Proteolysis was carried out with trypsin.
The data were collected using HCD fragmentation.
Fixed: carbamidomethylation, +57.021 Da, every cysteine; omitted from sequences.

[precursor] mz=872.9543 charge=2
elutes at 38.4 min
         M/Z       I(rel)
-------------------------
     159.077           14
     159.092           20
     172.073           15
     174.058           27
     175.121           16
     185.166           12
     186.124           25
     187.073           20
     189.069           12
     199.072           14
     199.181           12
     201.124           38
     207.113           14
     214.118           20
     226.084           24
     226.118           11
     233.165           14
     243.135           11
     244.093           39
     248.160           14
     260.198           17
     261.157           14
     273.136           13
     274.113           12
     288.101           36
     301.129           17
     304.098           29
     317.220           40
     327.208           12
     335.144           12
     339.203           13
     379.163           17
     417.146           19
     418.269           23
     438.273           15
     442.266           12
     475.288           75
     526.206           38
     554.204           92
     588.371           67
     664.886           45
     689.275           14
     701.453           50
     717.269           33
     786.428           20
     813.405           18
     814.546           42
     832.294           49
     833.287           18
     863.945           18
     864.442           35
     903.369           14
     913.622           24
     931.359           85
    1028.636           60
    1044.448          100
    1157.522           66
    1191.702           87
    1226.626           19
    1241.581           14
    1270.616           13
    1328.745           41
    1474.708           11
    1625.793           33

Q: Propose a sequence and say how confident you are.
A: [Acetyl]-MNEHYDVIILGTGLK
Assignment confidence: very strong

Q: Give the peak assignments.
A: y2 +LK (260.20) | y3 +G (317.22) | y4 +T (418.27) | y5 +G (475.29) | y6 +L (588.37) | y7 +I (701.45) | y8 +I (814.55) | y9 +V (913.62) | y10 +D (1028.64) | y11 +Y (1191.70) | y12 +H (1328.75) | y12^2+ (664.89) | y14^2+ +NE (786.43) | b1 +[Acetyl]-M (174.06) | b2 +N (288.10) | b3 +E (417.15) | b4 +H (554.20) | b5 +Y (717.27) | b6 +D (832.29) | b7 +V (931.36) | b8 +I (1044.45) | b9 +I (1157.52) | b10 +L (1270.62) | a4 (526.21) | a5 (689.28) | a7 (903.37) | p-H2O^2+ (863.95) | p-NH3^2+ (864.44) | int(GT) (159.08) | int(NE-H2O) (226.08) | int(NE) (244.09) | int(HY-CO) (273.14) | int(HY) (301.13)

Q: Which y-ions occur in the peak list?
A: y2, y3, y4, y5, y6, y7, y8, y9, y10, y11, y12 and y14.